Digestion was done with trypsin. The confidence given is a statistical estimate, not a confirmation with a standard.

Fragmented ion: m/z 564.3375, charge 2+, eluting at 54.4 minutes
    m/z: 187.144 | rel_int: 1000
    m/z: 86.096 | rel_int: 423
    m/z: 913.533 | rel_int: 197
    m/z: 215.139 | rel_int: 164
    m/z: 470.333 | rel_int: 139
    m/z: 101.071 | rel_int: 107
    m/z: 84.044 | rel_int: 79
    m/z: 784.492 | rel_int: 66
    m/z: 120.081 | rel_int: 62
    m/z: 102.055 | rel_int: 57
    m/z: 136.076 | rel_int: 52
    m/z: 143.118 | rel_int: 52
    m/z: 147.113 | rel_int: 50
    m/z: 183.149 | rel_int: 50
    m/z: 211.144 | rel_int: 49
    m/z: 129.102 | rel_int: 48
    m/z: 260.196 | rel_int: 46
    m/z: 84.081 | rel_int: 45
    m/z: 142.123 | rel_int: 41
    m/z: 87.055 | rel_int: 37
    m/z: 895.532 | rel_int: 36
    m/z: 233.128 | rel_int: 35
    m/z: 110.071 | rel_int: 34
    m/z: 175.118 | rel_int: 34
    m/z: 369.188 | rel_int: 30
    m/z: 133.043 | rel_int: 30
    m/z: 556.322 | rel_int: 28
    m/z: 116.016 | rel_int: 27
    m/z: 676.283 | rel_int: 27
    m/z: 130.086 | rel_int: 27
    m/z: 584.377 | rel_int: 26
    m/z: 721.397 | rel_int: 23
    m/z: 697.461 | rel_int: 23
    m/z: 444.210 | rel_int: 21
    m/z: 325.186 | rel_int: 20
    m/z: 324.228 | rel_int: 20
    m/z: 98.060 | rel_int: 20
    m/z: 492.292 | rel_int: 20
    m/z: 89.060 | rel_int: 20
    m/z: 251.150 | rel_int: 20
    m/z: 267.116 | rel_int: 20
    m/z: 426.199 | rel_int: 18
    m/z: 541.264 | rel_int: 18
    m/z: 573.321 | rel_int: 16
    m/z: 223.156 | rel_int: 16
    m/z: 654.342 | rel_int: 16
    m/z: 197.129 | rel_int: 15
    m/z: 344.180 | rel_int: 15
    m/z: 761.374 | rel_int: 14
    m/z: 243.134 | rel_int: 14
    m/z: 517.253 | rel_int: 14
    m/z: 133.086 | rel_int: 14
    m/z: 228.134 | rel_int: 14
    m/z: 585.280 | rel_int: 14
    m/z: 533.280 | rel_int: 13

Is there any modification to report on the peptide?
No, there is none to report.

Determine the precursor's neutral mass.
1126.660 Da, i.e. (m/z − 1.00728) × 2.

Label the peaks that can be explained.
| m/z | ion |
|---|---|
| 84.044 | imm(E-H2O) |
| 84.081 | imm(K-NH3) |
| 86.096 | imm(L/I) |
| 87.055 | imm(N) |
| 102.055 | imm(E) |
| 129.102 | y1-H2O+ |
| 130.086 | y1-NH3+ |
| 147.113 | y1+ |
| 183.149 | internal PI-CO |
| 187.144 | a2+ |
| 197.129 | b2-H2O+ |
| 211.144 | internal PI |
| 215.139 | b2+ |
| 228.134 | internal LN |
| 243.134 | internal IE |
| 260.196 | y2+ |
| 324.228 | internal PIL |
| 325.186 | internal LNP |
| 344.180 | b3+ |
| 444.210 | internal ESLN |
| 470.333 | y4+ |
| 584.377 | y5+ |
| 697.461 | y6+ |
| 784.492 | y7+ |
| 895.532 | y8-H2O+ |
| 913.533 | y8+ |

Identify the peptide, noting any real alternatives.
TIESLNPILK
Probability: 99%